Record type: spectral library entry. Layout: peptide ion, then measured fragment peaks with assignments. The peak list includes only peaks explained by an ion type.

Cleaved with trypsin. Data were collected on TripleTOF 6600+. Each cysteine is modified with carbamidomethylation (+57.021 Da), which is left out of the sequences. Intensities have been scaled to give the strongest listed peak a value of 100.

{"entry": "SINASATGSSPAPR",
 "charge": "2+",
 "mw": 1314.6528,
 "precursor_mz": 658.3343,
 "ions": [[175.120, 8, "y1"], [201.124, 19, "b2"], [473.243, 18, "b5"], [527.290, 27, "y5"], [627.310, 27, "b7-H2O"], [772.393, 45, "y8"], [930.453, 100, "y10"], [1001.487, 19, "y11"], [1115.562, 37, "y12"]]}
Certainty: near certain, 99%